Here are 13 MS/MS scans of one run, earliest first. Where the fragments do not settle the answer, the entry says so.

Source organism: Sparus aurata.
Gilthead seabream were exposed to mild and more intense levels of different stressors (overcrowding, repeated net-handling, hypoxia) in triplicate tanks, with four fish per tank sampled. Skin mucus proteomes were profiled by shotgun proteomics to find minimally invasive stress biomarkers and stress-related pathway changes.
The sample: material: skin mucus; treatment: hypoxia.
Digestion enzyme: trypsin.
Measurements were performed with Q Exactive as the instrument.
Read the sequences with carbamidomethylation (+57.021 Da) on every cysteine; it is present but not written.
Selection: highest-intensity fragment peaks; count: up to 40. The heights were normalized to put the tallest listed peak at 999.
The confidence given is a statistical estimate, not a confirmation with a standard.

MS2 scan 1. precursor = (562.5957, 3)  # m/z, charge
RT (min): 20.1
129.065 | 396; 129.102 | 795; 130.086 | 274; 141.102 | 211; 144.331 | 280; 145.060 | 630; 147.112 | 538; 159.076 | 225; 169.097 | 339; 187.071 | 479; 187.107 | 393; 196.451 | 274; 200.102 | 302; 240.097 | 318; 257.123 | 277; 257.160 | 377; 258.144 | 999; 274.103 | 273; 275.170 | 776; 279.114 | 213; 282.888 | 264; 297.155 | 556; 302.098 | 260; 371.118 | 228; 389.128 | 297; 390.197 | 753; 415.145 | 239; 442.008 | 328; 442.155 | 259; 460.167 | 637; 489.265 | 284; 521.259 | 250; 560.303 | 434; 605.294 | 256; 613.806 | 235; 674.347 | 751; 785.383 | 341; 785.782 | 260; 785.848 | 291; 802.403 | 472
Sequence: SGEDAPAQQQNAVDQK
How sure: confident
Bond coverage: 11 of 15 | Stretches of unproven order: S1-G2, P6-Q9
Peaks accounted for: y1 (147.112) | y2 (275.170) | y3 (390.197) | y4 (489.265) | y5 (560.303) | y6 (674.347) | y7 (802.403) | y11++ (613.806) | b2 (145.060) | b3 (274.103) | b4 (389.128) | b5 (460.167) | y1-H2O (129.102) | y1-NH3 (130.086) | y2-H2O (257.160) | y2-NH3 (258.144) | y7-NH3 (785.383) | y11-NH3++ (605.294) | b4-H2O (371.118) | b5-H2O (442.155) | int(AP-CO) (141.102) | int(GE-CO) (159.076) | int(AP) (169.097) | int(GE) (187.071) | int(AQ) (200.102) | int(QQ) (257.123) | int(PAQ) (297.155) | int(GED) (302.098)

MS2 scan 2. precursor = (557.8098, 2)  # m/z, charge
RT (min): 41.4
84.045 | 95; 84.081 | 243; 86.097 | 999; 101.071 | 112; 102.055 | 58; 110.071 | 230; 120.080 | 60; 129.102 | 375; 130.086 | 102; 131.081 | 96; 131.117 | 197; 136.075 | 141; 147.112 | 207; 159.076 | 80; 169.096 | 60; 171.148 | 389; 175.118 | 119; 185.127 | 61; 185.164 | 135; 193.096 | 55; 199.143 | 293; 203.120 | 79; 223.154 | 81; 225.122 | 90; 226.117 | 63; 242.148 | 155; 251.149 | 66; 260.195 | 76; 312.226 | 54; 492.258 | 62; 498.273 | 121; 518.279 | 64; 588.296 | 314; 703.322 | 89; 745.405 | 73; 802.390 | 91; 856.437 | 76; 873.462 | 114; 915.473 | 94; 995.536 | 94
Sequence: LQQNIEELK
How sure: confident
Bond coverage: 5 of 8 | Stretches of unproven order: L1-Q2, N4-I5
Peaks accounted for: y1 (147.112) | y2 (260.195) | y4 (518.279) | y6 (745.405) | y7 (873.462) | b2 (242.148) | y1-H2O (129.102) | y1-NH3 (130.086) | y7-NH3 (856.437) | y8-H2O++ (492.258) | b2-NH3 (225.122) | immonium E-H2O (84.045) | immonium K-NH3 (84.081) | immonium L/I (86.097) | immonium Q (101.071) | immonium E (102.055)

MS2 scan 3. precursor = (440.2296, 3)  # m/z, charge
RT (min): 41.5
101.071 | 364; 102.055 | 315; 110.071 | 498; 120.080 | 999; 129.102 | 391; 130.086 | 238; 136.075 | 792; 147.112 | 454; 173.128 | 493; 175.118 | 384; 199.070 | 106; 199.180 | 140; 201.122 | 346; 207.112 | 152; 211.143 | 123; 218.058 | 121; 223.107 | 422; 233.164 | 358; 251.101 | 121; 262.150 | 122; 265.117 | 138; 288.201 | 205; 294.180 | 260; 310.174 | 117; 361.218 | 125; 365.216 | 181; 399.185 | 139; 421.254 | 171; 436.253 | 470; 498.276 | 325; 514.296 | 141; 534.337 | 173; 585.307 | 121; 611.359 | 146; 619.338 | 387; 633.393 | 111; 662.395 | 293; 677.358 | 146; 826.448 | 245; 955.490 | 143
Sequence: LSYESQIHVSR
How sure: confident
Bond coverage: 8 of 10 | Stretches of unproven order: L1-S2, S5-Q6
Peaks accounted for: y1 (175.118) | y2 (262.150) | y3 (361.218) | y4 (498.276) | y5 (611.359) | y7 (826.448) | y8 (955.490) | b2 (201.122) | a2 (173.128) | immonium Q (101.071) | immonium E (102.055) | immonium H (110.071) | immonium Y (136.075)

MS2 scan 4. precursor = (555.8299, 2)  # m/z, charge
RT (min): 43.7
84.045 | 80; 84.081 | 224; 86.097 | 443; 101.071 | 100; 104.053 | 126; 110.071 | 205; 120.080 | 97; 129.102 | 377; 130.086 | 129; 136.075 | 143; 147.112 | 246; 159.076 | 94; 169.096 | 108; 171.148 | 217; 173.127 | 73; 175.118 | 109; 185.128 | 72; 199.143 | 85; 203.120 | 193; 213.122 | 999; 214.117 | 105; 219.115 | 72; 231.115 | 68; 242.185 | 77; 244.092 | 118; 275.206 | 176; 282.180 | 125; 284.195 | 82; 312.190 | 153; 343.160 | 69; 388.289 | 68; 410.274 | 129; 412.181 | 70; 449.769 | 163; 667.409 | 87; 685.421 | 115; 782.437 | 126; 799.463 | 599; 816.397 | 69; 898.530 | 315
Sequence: [+42.0106]-AVVNEPALKK
How sure: confident
Bond coverage: 6 of 9 | Stretches of unproven order: A1-V2, E5-A7
Peaks accounted for: y1 (147.112) | y2 (275.206) | y3 (388.289) | y6 (685.421) | y7 (799.463) | y8 (898.530) | y8++ (449.769) | b2 (213.122) | b3 (312.190) | y1-H2O (129.102) | y1-NH3 (130.086) | y6-H2O (667.409) | y7-NH3 (782.437) | a2 (185.128) | a3 (284.195) | int(PA) (169.096) | int(VV-CO) (171.148) | int(VV) (199.143) | int(VN) (214.117) | int(LK) (242.185) | int(NE) (244.092) | int(PAL) (282.180) | int(VNE) (343.160) | int(PALK) (410.274) | int(NEPA) (412.181) | immonium E-H2O (84.045) | immonium K-NH3 (84.081) | immonium L/I (86.097)

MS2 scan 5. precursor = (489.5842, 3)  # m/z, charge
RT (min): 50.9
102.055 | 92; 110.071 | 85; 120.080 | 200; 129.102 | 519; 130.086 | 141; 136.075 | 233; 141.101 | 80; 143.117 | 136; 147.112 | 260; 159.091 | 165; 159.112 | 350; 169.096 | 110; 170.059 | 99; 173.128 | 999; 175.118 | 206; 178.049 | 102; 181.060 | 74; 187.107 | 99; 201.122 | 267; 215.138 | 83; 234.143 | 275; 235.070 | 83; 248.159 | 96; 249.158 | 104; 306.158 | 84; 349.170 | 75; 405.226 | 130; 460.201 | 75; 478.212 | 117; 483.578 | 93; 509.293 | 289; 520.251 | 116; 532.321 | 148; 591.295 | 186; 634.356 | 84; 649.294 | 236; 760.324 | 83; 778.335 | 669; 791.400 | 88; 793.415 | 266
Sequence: LYKDDQLLEDSK
How sure: probable
Bond coverage: 5 of 11 | Stretches of unproven order: L1-L7
Peaks accounted for: y1 (147.112) | y2 (234.143) | y3 (349.170) | y4 (478.212) | y5 (591.295) | y1-H2O (129.102) | y1-NH3 (130.086) | y4-H2O (460.201) | a2 (249.158) | p-H2O+++ (483.578) | immonium E (102.055) | immonium Y (136.075)

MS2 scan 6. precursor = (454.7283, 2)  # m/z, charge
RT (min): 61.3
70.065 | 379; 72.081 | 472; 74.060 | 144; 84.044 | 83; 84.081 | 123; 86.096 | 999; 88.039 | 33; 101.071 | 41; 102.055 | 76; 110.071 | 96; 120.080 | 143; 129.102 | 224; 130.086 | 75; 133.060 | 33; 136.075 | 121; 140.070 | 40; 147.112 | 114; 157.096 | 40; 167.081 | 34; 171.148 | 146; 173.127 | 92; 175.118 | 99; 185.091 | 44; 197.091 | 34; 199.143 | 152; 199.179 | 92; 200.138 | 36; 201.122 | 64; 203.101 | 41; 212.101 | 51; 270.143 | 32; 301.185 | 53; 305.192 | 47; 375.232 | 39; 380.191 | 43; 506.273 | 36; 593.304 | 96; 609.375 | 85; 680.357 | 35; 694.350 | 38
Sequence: [+42.0106]-ATTSMLSR
How sure: confident
Bond coverage: 5 of 7 | Stretches of unproven order: A1-T2, L6-S7
Peaks accounted for: y1 (175.118) | y3 (375.232) | y4 (506.273) | y5 (593.304) | y6 (694.350) | b2-H2O (197.091) | immonium T (74.060) | immonium L/I (86.096)

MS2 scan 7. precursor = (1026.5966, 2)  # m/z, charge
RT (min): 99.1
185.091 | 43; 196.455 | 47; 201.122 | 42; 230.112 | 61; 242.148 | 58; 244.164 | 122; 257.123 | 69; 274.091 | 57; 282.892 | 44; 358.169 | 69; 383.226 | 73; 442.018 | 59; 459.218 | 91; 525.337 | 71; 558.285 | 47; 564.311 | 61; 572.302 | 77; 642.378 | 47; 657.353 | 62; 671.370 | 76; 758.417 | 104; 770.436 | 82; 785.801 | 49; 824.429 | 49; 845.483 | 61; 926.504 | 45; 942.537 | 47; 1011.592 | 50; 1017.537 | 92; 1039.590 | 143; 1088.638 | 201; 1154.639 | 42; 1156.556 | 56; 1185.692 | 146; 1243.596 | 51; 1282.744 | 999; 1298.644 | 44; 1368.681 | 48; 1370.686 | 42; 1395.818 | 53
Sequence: VVTTQQLPPPPQLQPAIPK
How sure: probable
Bond coverage: 6 of 18 | Stretches of unproven order: V1-Q6, P10-Q14, P15-I17, P18-K19
Peaks accounted for: y2 (244.164) | y5 (525.337) | y10 (1088.638) | y11 (1185.692) | y12 (1282.744) | y13 (1395.818) | b6 (657.353) | b7 (770.436) | b4-H2O (383.226) | int(VT) (201.122) | int(TQ) (230.112) | int(QL) (242.148) | int(QQ) (257.123) | int(TQQ) (358.169) | int(TTQQ) (459.218) | int(PPQLQ) (564.311)

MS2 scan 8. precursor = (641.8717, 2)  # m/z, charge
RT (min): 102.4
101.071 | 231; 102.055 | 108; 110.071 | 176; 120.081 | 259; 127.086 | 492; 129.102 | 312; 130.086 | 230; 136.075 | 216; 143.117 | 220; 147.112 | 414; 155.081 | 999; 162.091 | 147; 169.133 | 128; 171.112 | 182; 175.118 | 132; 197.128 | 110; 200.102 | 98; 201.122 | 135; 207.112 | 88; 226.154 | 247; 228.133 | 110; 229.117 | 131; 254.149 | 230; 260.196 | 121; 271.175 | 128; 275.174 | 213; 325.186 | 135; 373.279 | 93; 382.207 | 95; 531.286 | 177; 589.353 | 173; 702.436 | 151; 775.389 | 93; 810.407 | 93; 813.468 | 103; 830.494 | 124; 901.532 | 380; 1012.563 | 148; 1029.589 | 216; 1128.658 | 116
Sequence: GPVQAQITDLIK
How sure: confident
Bond coverage: 9 of 11 | Stretches of unproven order: G1-P2, T8-D9
Peaks accounted for: y1 (147.112) | y2 (260.196) | y3 (373.279) | y5 (589.353) | y6 (702.436) | y7 (830.494) | y8 (901.532) | y9 (1029.589) | y10 (1128.658) | b2 (155.081) | b3 (254.149) | b4 (382.207) | y1-H2O (129.102) | y1-NH3 (130.086) | y7-NH3 (813.468) | y9-NH3 (1012.563) | a2 (127.086) | a3 (226.154) | int(PV-CO) (169.133) | int(PV) (197.128) | int(QA) (200.102) | int(DL-CO) (201.122) | int(VQ) (228.133) | int(DL) (229.117) | int(PVQ) (325.186) | immonium Q (101.071)

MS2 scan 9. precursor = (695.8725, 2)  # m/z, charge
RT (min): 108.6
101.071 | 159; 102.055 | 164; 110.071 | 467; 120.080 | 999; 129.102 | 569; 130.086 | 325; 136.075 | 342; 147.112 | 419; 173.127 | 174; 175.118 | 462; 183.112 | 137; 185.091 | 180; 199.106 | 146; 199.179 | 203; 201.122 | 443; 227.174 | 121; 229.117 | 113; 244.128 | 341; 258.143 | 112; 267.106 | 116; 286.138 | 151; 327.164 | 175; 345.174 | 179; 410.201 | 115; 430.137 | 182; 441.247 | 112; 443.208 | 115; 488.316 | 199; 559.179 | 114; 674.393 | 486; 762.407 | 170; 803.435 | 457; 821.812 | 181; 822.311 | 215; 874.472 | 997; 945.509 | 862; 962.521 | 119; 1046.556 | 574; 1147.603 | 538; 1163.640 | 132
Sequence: SGVTTAAEWSLLR
How sure: confident
Bond coverage: 8 of 12 | Stretches of unproven order: S1-V3, S10-L12
Peaks accounted for: y1 (175.118) | y4 (488.316) | y5 (674.393) | y6 (803.435) | y7 (874.472) | y8 (945.509) | y9 (1046.556) | y10 (1147.603) | b3 (244.128) | b4 (345.174) | b4-H2O (327.164) | int(VT-CO) (173.127) | int(VT-H2O) (183.112) | int(LL-CO) (199.179) | int(VT) (201.122) | int(LL) (227.174) | int(GVT) (258.143) | immonium E (102.055)

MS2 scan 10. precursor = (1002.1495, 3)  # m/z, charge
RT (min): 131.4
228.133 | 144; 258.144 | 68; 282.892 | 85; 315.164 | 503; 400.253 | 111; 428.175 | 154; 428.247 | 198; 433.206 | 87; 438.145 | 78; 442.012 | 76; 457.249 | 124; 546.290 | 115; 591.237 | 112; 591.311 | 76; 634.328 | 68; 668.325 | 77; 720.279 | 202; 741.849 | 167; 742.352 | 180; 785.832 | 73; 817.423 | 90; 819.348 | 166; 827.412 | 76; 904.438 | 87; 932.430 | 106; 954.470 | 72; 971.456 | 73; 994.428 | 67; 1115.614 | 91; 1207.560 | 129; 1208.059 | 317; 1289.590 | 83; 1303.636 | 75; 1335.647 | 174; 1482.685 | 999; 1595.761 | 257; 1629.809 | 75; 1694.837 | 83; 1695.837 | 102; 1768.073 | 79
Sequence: SLNLYPSNEYEVLPSGSEAHWEVVER
How sure: probable
Bond coverage: 8 of 25 | Stretches of unproven order: S1-N3, P6-E11, P14-A19, W21-R26
Peaks accounted for: y6 (817.423) | y7 (954.470) | y13 (1482.685) | y13++ (741.849) | y14 (1595.761) | y15 (1694.837) | y21++ (1207.560) | b3 (315.164) | b4 (428.247) | b5 (591.311) | a4 (400.253) | int(LN) (228.133) | int(PSNE) (428.175) | int(PSNEY) (591.237) | int(PSNEYE) (720.279) | y13++ isotope (742.352) | y21++ isotope (1208.059) | y15 isotope (1695.837)

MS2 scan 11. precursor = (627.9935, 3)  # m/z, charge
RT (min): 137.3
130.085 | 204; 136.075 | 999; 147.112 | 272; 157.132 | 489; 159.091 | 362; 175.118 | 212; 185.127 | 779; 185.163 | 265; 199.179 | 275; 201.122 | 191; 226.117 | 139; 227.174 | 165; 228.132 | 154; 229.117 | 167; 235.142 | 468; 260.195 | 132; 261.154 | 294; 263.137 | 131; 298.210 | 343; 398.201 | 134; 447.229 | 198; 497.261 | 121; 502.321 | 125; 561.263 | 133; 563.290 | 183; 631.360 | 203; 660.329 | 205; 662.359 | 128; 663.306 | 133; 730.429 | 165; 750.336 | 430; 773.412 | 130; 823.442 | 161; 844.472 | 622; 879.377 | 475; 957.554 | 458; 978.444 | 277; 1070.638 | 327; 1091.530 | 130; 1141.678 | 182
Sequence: VYSAASVLLVESSEWNK
How sure: confident
Bond coverage: 9 of 16 | Stretches of unproven order: V1-Y2, S3-L8, S13-E14
Peaks accounted for: y1 (147.112) | y2 (261.154) | y3 (447.229) | y5 (663.306) | y6 (750.336) | y7 (879.377) | y8 (978.444) | y9 (1091.530) | b2 (263.137) | y1-NH3 (130.085) | b6-H2O (561.263) | b7-H2O (660.329) | b8-H2O (773.412) | a2 (235.142) | int(LL-CO) (199.179) | int(VE-CO) (201.122) | int(LL) (227.174) | int(VE) (229.117) | immonium Y (136.075) | immonium W (159.091)

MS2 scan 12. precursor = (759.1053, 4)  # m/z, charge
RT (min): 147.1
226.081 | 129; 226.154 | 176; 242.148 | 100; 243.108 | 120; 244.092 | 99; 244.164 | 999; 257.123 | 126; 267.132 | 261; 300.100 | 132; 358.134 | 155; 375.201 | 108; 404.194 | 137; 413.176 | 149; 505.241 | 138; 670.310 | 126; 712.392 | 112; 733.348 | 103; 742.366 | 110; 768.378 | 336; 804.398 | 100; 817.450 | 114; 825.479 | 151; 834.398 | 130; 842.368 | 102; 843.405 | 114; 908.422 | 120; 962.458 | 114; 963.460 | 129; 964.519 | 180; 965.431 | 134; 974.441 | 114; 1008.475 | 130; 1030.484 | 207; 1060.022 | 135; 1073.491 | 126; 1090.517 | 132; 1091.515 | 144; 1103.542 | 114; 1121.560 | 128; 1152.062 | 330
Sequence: GDQGMQNPSGQMDRPVSFHFLESMLPK
How sure: probable
Bond coverage: 7 of 26 | Stretches of unproven order: G1-G4, M5-N7, G10-H19, L21-L25, P26-K27
Peaks accounted for: y2 (244.164) | y7 (817.450) | y8 (964.519) | y18++ (1060.022) | y19++ (1103.542) | y20++ (1152.062) | y20+++ (768.378) | b4 (358.134) | y2-H2O (226.154)

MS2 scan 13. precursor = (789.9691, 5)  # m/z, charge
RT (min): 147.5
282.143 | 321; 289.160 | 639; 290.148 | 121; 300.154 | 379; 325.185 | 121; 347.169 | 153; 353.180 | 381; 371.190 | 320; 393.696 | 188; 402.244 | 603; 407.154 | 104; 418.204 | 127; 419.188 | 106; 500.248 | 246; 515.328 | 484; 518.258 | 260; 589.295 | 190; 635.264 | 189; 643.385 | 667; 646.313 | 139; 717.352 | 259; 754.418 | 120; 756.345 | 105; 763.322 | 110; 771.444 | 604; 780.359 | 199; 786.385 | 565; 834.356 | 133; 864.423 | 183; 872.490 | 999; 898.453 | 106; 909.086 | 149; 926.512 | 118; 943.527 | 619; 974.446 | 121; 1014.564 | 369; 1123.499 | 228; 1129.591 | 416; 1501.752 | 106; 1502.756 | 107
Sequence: DRPEISSPSDFEHTIHVGFDAVTGEFTGMPEQWAR
How sure: possible
Peaks accounted for: y6 (786.385) | y6++ (393.696) | y8 (974.446) | b20+++ (756.345) | b8-H2O (864.423)
Apparently also in the isolation window: EVAAFAQFGSDLDAATQQLLNR (3+, m/z 789.06): y2 (289.160) | b3 (300.154) | b4 (371.190) | y3 (402.244) | y4 (515.328) | b5 (518.258) | b6 (589.295) | y5 (643.385) | b7 (717.352) | y6 (771.444) | y7 (872.490) | y8 (943.527) | y9 (1014.564) | b11 (1123.499) | y10 (1129.591) | y14 (1501.752)